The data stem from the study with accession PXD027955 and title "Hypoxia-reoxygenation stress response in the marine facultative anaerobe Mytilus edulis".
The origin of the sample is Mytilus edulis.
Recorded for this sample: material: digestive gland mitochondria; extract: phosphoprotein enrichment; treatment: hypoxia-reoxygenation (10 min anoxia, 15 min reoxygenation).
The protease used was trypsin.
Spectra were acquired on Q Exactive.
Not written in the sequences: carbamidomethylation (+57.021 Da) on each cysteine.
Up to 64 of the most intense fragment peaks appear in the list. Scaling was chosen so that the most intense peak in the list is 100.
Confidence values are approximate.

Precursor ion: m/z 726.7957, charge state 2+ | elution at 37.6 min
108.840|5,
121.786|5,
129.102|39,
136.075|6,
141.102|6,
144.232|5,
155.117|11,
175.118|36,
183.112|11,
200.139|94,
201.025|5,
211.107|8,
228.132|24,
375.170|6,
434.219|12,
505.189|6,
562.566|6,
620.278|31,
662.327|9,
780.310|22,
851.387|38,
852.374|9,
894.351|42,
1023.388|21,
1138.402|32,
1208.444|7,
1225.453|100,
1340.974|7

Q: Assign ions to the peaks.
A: 175.118 y1, 434.219 y3, 620.278 y5, 780.310 y6, 894.351 y7, 1023.388 y8, 1225.453 y10, 228.132 b2, 211.107 b2-NH3, 200.139 a2

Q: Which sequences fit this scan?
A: NLSDENCGECVR (99%)